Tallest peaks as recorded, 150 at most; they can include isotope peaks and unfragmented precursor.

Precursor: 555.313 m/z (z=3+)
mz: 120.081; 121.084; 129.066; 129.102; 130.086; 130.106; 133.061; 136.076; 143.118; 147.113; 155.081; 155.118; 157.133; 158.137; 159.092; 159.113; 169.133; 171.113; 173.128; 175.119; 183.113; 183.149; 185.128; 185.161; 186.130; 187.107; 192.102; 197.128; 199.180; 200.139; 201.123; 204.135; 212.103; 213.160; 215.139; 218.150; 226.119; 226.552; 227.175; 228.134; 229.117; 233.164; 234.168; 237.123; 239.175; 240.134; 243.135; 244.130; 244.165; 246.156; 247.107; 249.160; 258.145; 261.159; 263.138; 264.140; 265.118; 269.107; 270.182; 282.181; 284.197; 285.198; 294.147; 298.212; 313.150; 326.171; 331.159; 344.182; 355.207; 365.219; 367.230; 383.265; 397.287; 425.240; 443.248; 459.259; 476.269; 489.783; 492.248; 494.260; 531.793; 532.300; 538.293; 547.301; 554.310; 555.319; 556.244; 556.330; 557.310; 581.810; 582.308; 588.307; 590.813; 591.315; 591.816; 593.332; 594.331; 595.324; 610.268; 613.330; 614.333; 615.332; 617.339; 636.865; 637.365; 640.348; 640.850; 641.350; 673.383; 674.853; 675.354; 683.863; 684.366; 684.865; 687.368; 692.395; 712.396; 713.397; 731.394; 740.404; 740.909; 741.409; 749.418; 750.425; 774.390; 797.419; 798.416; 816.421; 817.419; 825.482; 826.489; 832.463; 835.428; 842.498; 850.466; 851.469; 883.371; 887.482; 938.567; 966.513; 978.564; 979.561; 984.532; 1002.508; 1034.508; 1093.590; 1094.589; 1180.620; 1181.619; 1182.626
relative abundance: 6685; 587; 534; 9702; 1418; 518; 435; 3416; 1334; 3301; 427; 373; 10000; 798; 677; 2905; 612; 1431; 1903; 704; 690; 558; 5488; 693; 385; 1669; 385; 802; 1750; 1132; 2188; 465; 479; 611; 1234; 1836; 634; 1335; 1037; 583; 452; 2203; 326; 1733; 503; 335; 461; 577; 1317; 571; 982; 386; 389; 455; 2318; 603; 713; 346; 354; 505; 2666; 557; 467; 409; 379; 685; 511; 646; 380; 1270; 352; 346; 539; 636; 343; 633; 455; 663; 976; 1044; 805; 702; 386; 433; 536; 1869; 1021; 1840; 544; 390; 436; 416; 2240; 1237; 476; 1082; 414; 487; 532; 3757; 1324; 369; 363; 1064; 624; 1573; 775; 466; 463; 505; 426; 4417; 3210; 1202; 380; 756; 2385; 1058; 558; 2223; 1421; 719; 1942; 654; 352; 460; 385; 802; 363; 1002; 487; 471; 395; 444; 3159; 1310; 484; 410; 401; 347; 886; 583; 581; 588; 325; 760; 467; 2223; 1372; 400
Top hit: ALISVSDKTGVVEFAK
Chance of being right: 99%
Modifications: none
Calculated mass: 1662.9192 Da
Matched intensity: 58%
Bond coverage: 14 of 15
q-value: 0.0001
Protein's organism: Fervidobacterium pennivorans
Fragment matches: immonium F at 120.08, immonium F iso1 at 121.08, y1-18 at 129.10, y1-17 at 130.09, y1-18 iso1 at 130.11, y1 at 147.11, a2 at 157.13, a2 iso1 at 158.14, int SV-28 at 159.11, y3^2+ at 183.11, b2 at 185.13, b2 iso1 at 186.13, int SV at 187.11, int LI-28 at 199.18, y2-18 at 200.14, y2-17 at 201.12, y2 at 218.15, int LI at 227.18, int VE at 229.12, int TGV-18 at 240.13, int DK at 244.13, int TGV at 258.15, b3 at 298.21, int SDK-18 at 313.15, int SDK at 331.16, y3 at 365.22, b4-18 at 367.23, y9^2+ at 489.78, y4 at 494.26, y10-18^2+ at 538.29, y10^2+ at 547.30, y11-18^2+ at 581.81, y11-18^2+ iso1 at 582.31, y11^2+ at 590.81, y11^2+ iso1 at 591.32, y11^2+ iso2 at 591.82, y5 at 593.33, y5 iso1 at 594.33, y12^2+ at 640.35, y12^2+ iso1 at 640.85, y12^2+ iso2 at 641.35, y13-18^2+ at 674.85, y13-18^2+ iso1 at 675.35, y13^2+ at 683.86, y13^2+ iso1 at 684.37, y13^2+ iso2 at 684.87, y6 at 692.40, y14-18^2+ at 731.39, y14^2+ at 740.40, y14^2+ iso1 at 740.91, y14^2+ iso2 at 741.41, y7 at 749.42, y7 iso1 at 750.43, y8-18 at 832.46, y8 at 850.47, y8 iso1 at 851.47, y9 at 978.56, y9 iso1 at 979.56, y10 at 1093.59, y10 iso1 at 1094.59, y11 at 1180.62, y11 iso1 at 1181.62, y11 iso2 at 1182.63
Another precursor seems to contribute: GILLVGPPGTGK/2 at m/z 554.84, with b2 at 171.11, y2 at 204.14, b3 at 284.20, y5 at 459.26, y7 at 613.33, y8 at 712.40, y9 at 825.48, y10 at 938.57

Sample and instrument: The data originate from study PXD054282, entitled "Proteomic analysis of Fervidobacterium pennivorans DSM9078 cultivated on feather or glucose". This sample is of Fervidobacterium pennivorans DSM 9078 origin. Experimental condition: strain: DSM 9078; genome: CP003260. Proteins were digested with trypsin. The experiment used Orbitrap Exploris 480 as its mass spectrometer.